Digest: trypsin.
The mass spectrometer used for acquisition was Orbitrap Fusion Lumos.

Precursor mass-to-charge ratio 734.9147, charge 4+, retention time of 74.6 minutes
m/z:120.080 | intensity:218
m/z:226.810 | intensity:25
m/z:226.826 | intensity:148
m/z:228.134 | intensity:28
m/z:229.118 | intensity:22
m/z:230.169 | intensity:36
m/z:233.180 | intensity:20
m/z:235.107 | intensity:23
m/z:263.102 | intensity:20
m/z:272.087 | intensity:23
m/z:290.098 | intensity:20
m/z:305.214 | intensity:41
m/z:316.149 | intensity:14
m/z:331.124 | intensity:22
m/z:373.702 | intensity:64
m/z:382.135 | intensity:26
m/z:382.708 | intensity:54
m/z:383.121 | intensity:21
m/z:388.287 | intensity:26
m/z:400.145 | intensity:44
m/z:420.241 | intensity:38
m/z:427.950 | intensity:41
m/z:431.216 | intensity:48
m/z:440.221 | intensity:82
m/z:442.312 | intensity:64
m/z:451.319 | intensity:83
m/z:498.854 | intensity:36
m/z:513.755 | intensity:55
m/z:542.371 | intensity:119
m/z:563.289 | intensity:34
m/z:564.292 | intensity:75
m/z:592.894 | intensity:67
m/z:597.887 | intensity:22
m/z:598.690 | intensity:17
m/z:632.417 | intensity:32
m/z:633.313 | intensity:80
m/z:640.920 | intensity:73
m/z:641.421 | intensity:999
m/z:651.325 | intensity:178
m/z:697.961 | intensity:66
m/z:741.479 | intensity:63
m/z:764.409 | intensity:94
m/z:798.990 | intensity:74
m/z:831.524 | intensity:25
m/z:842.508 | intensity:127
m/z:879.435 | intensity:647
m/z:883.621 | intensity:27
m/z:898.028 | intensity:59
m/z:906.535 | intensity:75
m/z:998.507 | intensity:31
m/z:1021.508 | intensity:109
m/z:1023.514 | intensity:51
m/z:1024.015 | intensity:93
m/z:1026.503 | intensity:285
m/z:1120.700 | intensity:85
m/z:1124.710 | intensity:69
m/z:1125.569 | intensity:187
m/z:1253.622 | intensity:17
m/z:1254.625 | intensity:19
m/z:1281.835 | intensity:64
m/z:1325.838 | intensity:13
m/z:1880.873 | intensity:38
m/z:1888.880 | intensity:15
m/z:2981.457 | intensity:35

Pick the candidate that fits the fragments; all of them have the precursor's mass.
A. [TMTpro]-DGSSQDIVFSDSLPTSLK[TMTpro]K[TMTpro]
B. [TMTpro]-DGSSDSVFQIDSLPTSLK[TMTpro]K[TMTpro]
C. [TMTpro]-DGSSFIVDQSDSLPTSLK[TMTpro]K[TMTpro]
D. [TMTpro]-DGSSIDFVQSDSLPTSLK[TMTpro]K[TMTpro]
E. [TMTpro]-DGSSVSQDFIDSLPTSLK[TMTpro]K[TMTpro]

Answer: D, [TMTpro]-DGSSIDFVQSDSLPTSLK[TMTpro]K[TMTpro]. Match counts for b and y ions: 17 for A, 15 for B, 19 for C, 22 for D and 15 for E.

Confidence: 99%
Identified fragments:
| m/z | ion |
|---|---|
| 451.319 | y1+ |
| 883.621 | y2+ |
| 442.312 | y2++ |
| 498.854 | y3++ |
| 542.371 | y4++ |
| 592.894 | y5++ |
| 1281.835 | y6+ |
| 641.421 | y6++ |
| 427.950 | y6+++ |
| 697.961 | y7++ |
| 741.479 | y8++ |
| 798.990 | y9++ |
| 842.508 | y10++ |
| 906.535 | y11++ |
| 420.241 | b1+ |
| 564.292 | b3+ |
| 651.325 | b4+ |
| 764.409 | b5+ |
| 879.435 | b6+ |
| 1026.503 | b7+ |
| 1125.569 | b8+ |
| 1253.622 | b9+ |
| 632.417 | y6-H2O++ |
| 898.028 | y11-NH3++ |
| 633.313 | b4-H2O+ |
| 998.507 | a7+ |
| 228.134 | internal VQ |
| 229.118 | internal ID |
| 235.107 | internal DF-CO |
| 263.102 | internal DF |
| 272.087 | internal SDS-H2O |
| 290.098 | internal SDS |
| 316.149 | internal SID |
| 331.124 | internal QSD |
| 831.524 | internal PTSLK[TMTpro] |
| 120.080 | imm. F |
| 305.214 | cleaved tag |
| 1254.625 | b9+ isotope |